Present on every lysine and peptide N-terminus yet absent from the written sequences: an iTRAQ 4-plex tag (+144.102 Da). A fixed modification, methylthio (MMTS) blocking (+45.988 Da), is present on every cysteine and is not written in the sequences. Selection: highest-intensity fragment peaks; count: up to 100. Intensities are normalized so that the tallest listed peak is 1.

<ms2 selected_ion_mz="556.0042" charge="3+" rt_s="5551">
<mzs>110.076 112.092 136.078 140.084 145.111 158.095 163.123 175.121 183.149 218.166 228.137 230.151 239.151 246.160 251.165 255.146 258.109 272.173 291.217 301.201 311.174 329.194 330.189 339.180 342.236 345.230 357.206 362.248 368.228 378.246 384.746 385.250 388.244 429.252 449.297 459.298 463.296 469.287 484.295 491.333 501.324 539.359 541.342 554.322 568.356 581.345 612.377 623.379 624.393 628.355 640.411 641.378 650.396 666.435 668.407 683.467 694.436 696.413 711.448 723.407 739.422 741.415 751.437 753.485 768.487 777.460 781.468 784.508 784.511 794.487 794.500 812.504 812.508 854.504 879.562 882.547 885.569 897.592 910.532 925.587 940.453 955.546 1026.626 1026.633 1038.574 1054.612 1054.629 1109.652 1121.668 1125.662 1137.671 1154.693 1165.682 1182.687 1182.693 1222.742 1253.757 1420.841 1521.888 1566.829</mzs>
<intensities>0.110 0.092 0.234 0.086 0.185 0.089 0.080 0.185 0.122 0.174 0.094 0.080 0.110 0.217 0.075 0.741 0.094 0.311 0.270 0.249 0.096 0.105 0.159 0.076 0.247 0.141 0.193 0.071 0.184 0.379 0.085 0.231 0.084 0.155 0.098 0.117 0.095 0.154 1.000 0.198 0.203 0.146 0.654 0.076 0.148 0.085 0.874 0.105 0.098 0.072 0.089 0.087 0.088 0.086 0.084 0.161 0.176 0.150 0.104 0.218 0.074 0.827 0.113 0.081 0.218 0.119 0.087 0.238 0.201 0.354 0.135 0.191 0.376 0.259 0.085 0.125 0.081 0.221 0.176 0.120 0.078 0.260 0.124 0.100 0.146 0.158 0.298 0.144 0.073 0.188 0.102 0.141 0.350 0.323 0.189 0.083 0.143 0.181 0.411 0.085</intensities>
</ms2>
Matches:
1. TVRPITIEAGVLPR (0.99)
Modifications: only the fixed ones
Precursor error: -9.1 ppm
Bond coverage: 12 of 13
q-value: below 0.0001
Source protein: Polyribonucleotide nucleotidyltransferase (pnp, B5EMD4)
Taxon: Acidithiobacillus ferrooxidans
Neutral mass: 1664.991 Da
Peak annotations: 175.121 -> y1, 272.173 -> y2, 385.250 -> y3, 541.342 -> y5, 612.377 -> y6, 741.415 -> y7, 854.504 -> y8, 955.546 -> y9, 1165.682 -> y11, 1420.841 -> y13, 246.160 -> b1, 345.230 -> b2, 501.324 -> b3, 251.165 -> b3(2+), 711.448 -> b5, 812.508 -> b6, 925.587 -> b7, 463.296 -> b7(2+), 1054.629 -> b8, 1125.662 -> b9, 1182.693 -> b10, 641.378 -> b11(2+), 158.095 -> y1-NH3, 255.146 -> y2-NH3, 368.228 -> y3-NH3, 723.407 -> y7-H2O, 484.295 -> b3-NH3, 581.345 -> b4-NH3, 694.436 -> b5-NH3, 794.500 -> b6-H2O, 554.322 -> b9-H2O(2+), 218.166 -> a1, 683.467 -> a5, 784.508 -> a6, 897.592 -> a7, 1026.633 -> a8, 1154.693 -> a10, 258.109 -> internal-EAG

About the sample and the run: Material from Acidithiobacillus ferrooxidans ATCC 53993 was analysed. Conditions of this sample: strain: ATCC 53993; material: cells; itraq mix: control (114), adapted to 100 mM CdSO4 (115), 60 min shock in 75 mM CdSO4 (116). The enzyme used for digestion was trypsin. Instrument of acquisition: TripleTOF 5600.